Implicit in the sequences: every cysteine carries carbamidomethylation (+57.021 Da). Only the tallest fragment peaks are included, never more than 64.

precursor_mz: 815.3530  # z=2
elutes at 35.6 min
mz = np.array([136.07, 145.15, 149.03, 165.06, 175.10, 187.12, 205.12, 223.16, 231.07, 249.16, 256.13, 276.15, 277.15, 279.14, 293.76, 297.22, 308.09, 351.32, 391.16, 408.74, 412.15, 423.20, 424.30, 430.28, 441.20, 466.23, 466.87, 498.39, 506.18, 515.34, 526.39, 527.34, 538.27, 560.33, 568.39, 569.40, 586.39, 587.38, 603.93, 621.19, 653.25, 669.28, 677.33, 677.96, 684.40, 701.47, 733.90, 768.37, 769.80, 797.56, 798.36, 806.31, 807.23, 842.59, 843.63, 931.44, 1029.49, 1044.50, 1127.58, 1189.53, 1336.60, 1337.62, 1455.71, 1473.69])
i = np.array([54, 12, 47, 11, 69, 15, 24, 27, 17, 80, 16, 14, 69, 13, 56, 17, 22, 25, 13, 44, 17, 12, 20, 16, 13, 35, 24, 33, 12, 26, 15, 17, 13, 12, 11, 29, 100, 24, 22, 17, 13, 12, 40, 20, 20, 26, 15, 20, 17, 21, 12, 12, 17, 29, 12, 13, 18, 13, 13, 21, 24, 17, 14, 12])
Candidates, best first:
1. YLFCDDDDAPSRR: confident
Modifications: only the fixed ones
Intensity explained: 50%
Backbone bonds with an ion: 9 of 12
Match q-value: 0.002
Observed mass: 1628.691 Da
Interpreted peaks: y5+ = 586.39; a2+ = 249.16; y1+ = 175.10; b2+ = 277.15; y7++ = 408.74; y11++ = 677.33; y8++ = 466.23; y5-NH3+ = 569.40; y6+ = 701.47; y4+ = 515.34; y6++ = 351.32; y11-NH3+ = 1336.60; y5+ isotope = 587.38; y10++ = 603.93; b3+ = 424.30; y6-NH3+ = 684.40; y9-NH3+ = 1029.49; y11-NH3+ isotope = 1337.62; y12++ = 733.90; b12+ = 1455.71; b8+ = 1044.50; y8+ = 931.44; parent-H2O++ = 806.31; y5-H2O+ = 568.39

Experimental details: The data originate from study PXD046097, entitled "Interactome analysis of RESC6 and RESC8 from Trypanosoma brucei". The sample was taken from Trypanosoma brucei. Biotin labelling (100 µM, 20 min), mitochondrial isolation, streptavidin bead pulldown, SDS-aided on-bead precipitation and trypsin digestion; nano-LC on a 65 cm CSH C18 column, Orbitrap Fusion Lumos, DDA with HCD and ion trap MS2. Sample details: strain: procyclic form 29-13; material: mitochondrial extract; extract: streptavidin pulldown of biotinylated proteins; genotype: RESC6-TurboID, RESC14 RNAi. The proteins were cleaved with trypsin. Instrument: Orbitrap Fusion Lumos (fragmentation by HCD). Fragment tolerance: 0.5 m/z.